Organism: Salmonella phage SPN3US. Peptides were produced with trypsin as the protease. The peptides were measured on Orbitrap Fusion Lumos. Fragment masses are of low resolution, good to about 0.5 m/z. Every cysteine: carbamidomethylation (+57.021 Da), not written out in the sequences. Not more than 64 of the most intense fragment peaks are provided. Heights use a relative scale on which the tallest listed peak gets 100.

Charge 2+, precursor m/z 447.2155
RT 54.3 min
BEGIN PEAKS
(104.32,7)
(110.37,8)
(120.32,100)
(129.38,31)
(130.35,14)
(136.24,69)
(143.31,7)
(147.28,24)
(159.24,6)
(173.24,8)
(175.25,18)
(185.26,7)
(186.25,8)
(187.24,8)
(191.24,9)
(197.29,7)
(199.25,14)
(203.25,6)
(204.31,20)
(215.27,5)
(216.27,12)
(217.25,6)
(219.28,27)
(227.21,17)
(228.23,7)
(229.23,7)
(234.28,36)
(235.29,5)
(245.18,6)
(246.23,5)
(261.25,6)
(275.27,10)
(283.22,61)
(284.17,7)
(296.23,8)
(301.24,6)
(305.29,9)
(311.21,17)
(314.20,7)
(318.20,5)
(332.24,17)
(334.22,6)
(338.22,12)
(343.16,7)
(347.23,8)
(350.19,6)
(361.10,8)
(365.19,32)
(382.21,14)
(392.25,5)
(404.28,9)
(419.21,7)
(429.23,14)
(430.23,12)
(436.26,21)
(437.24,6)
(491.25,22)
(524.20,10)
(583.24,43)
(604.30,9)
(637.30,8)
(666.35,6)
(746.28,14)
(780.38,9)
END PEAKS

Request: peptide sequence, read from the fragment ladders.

Precursor at m/z 447.2155 and 2+, hence neutral mass 892.416 Da.

The y ladder begins at 19.018 (water plus a proton) and is read from the C-terminus:
y1 147.28: +128.26 = K/Q
y2 234.28: +87.00 = S
y3 365.19: +130.91 = M
y4 436.26: +71.07 = A
y5 583.24: +146.98 = F
y6 746.28: +163.04 = Y
Spacing between the final y ion and MH+: 147.14 = F

The match is FYFAMSK (calculated mass 892.415 Da). The steps do not tell K from Q, so the letters chosen there are not shown by the ladders.

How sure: 0.99
Ions assigned: 136.24 Y immonium | 147.28 y1 | 234.28 y2 | 283.22 a2 | 311.21 b2 | 347.23 y3-H2O | 365.19 y3 | 419.21 y4-NH3 | 436.26 y4 | 437.24 y4 isotope | 583.24 y5 | 746.28 y6